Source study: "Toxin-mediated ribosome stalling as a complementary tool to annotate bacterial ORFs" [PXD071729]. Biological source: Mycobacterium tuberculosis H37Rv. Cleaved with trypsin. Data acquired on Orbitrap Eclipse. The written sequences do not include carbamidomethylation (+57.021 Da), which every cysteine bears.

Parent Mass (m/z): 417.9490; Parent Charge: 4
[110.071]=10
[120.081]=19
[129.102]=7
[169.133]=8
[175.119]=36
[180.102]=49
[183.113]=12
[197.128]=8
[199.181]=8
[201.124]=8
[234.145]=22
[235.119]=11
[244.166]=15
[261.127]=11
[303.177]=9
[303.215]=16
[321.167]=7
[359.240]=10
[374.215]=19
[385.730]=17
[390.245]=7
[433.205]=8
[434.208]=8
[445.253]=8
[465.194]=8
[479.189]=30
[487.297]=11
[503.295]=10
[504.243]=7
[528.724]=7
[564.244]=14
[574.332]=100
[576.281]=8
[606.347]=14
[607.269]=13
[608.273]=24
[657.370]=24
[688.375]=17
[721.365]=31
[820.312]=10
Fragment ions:
mz,ion
175.119,y1
303.177,y2
374.215,y3
445.253,y4
235.119,b2
479.189,b4
820.312,b7
528.724,b9^2
564.244,b10^2
110.071,H immonium
Match: PHEDPEDHVAPAAQR
Confidence: firm
Next best: none
Modified residues: none
Elemental formula: C70H105N23O25
Calculated mass: 1667.7652 Da
Mass error: +1.0 ppm
Bond coverage: 9 of 14
Taxon: Mycobacterium tuberculosis
Observed mass: 1667.767 Da